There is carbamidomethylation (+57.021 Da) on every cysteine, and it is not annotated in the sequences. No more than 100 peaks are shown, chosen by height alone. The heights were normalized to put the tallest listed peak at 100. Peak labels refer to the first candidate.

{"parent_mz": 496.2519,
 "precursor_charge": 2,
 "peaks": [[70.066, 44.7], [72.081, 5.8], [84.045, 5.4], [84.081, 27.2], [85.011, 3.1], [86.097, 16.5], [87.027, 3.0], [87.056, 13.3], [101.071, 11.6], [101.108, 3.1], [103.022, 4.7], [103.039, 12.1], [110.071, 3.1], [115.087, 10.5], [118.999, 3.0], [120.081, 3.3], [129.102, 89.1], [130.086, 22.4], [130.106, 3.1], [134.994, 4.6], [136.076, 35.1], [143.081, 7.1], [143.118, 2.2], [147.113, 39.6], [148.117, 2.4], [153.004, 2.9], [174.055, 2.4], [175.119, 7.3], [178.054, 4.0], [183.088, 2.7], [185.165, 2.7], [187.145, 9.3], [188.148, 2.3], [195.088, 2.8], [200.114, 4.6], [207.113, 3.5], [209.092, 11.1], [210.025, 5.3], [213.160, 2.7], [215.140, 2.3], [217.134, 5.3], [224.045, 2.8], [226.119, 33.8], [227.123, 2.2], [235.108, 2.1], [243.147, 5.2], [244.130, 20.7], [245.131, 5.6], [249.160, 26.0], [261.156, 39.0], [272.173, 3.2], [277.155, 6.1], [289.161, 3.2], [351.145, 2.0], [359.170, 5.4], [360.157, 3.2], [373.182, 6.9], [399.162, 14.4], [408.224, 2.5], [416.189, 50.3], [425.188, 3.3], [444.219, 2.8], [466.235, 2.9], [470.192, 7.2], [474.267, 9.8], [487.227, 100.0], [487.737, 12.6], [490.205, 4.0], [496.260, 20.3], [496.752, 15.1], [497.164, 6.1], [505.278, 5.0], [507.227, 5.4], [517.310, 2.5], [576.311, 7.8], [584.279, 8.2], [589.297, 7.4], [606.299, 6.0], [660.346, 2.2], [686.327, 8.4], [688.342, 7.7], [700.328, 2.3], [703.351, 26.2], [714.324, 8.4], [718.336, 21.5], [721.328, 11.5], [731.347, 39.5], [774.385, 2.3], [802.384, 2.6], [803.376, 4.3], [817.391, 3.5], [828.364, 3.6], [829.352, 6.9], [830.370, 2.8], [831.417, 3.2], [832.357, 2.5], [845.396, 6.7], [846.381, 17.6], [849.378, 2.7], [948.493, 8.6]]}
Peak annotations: 70.07 is immonium P; 84.08 is immonium K-NH3; 87.06 is immonium N; 101.11 is immonium K; 120.08 is immonium F; 129.10 is y1-H2O; 130.09 is y1-NH3; 130.11 is y1-H2O isotope; 147.11 is y1; 148.12 is y1 isotope; 200.11 is b1; 217.13 is int(PF-CO); 243.15 is y2-H2O; 244.13 is y2-NH3; 245.13 is int(PF); 261.16 is y2; 359.17 is int(PFN); 399.16 is b3-NH3; 408.22 is y3; 416.19 is b3; 487.23 is b4; 487.74 is parent-NH3^2+; 505.28 is y4; 576.31 is y5; 584.28 is b5; 703.35 is a6; 714.32 is b6-NH3; 731.35 is b6; 774.39 is y7-H2O; 817.39 is a7; 828.36 is b7-NH3; 845.40 is b7
Candidate peptides:
- (carb)-RTDAPFNK (fairly confident, 90%)
Mods: carbamylation on the N-terminus
Elemental formula: C42H66N14O14
Explained intensity: 57%
Bond coverage: 6 of 7
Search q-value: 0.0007
Species: Saccharomyces cerevisiae
Observed mass: 990.489 Da
Residues the ladder does not order: T2-D3

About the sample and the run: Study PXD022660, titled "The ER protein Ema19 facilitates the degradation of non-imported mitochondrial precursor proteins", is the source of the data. Organisms in this study: Chlamydomonas reinhardtii and Saccharomyces cerevisiae. The study asks how the ER membrane protein Ema19 affects the fate of mitochondrial precursor proteins that fail to be imported in yeast. The proteins had been digested by trypsin. The experiment used Q Exactive HF as its mass spectrometer. Charge deconvolution was applied to those fragments whose charge was readable.